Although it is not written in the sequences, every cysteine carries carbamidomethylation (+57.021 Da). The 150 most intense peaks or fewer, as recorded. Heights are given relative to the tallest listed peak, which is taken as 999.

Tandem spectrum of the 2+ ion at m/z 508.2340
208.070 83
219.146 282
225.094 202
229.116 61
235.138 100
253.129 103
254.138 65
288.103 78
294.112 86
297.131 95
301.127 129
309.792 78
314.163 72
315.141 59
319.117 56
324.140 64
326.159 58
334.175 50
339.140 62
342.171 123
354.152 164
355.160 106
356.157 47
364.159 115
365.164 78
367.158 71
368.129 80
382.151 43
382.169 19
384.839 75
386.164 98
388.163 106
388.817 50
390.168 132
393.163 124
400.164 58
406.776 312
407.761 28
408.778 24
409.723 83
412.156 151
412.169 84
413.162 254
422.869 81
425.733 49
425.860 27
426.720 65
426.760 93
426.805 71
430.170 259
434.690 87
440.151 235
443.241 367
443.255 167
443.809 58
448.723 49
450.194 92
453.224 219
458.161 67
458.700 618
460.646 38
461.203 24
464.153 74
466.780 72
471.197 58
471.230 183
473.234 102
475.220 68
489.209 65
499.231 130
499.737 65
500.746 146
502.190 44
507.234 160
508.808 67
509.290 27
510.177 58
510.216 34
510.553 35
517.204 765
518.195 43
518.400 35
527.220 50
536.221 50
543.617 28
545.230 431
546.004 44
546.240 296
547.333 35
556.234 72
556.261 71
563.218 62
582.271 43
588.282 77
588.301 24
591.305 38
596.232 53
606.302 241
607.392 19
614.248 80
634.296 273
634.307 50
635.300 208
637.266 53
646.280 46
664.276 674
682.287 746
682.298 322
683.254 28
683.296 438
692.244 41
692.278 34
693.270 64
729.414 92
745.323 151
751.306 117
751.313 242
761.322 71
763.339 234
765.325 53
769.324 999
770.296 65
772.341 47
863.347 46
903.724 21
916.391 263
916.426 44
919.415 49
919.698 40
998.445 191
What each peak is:
y2	253.129
y3	382.169
y4	545.230
y5	682.298
y6	769.324
y7	916.391
y7++	458.700
b3	334.175
b4	471.230
b5	634.296
b6	763.339
y3-H2O	364.159
y4-H2O	527.220
y5-H2O	664.276
y6-H2O	751.313
b4-H2O	453.224
b6-H2O	745.323
a2	219.146
a4	443.241
a5	606.302
precursor-H2O++	499.231
int. SHY	388.163
int. HYE	430.170
int. SHYE	517.204
precursor-H2O++ isotope	499.737
b5 isotope	635.300
Matches:
* VFSHYEPH	99%
Modified residues: none
Precursor mass error: -2.4 ppm
Intensity explained: 45%
Backbone bonds with an ion: 6 of 7
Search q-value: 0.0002
Source protein: Large ribosomal subunit assembly factor BipA (bipA, A0A0H3C6J8)
Protein positions: 475-482
Species: Caulobacter vibrioides
Observed mass: 1014.453 Da
Termini: one end was not made by the enzyme

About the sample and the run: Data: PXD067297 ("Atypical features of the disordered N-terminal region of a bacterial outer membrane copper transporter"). Sampled organism(s): Caulobacter vibrioides NA1000. Sample details: strain: NA1000; medium: PYE. The peptides come from proteins digested with trypsin. The mass spectrometer used for acquisition was timsTOF Pro.